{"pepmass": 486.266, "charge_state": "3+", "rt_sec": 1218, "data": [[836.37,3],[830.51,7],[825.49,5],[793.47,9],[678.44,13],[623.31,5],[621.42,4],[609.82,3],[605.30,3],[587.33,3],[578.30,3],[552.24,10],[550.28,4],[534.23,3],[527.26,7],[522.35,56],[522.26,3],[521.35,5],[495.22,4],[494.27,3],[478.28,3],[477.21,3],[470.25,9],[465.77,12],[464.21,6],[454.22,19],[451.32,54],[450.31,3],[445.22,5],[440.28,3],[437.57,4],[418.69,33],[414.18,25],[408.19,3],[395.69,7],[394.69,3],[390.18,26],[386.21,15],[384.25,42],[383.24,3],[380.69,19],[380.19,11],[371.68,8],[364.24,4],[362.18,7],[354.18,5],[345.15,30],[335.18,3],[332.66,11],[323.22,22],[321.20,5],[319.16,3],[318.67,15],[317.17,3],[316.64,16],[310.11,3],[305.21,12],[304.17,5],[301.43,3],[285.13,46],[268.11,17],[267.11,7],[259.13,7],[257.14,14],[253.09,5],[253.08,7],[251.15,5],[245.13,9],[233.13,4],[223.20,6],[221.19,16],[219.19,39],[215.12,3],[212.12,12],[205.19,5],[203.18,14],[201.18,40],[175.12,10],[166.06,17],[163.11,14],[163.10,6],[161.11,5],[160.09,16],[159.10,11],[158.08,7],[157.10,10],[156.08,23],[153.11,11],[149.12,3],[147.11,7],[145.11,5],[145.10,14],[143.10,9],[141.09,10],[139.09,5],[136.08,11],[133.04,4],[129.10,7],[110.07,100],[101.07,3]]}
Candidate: FHEIHDGVAK(itraq8) (secure)
Modified residues: an iTRAQ 8-plex tag on K10 | Chemical formula: C59[13C]7H101N18[15N]O18 | Calculated monoisotopic mass: 1455.7777 Da | Matched intensity: 38% | Source protein: ES1-like protein, mitochondrial (C7M84_000193, A0A423TX84) | Measured neutral mass: 1455.776 Da | Stretches of unproven order: F1-H2
Identified fragments:
  110.07 immonium H
  257.14 a2
  285.13 b2
  305.21 intact tag
  310.11 int HDG
  332.66 b5++
  362.18 int HEI-H2O
  380.19 int HEI
  390.18 b6++
  414.18 b3
  418.69 b7++
  451.32 y1
  465.77 y6++
  495.22 int EIHD
  522.35 y2
  527.26 b4
  621.42 y3
  678.44 y4
  793.47 y5
  836.37 b7

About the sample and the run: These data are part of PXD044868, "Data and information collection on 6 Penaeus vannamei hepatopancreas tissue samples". Organism(s): Penaeus vannamei. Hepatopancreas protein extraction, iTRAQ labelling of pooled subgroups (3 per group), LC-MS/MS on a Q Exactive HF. Sample details: material: hepatopancreas; treatment: white spot syndrome virus infection; time: 12 h post infection. Enzymatic digestion was performed using trypsin. MS used: Q Exactive HF.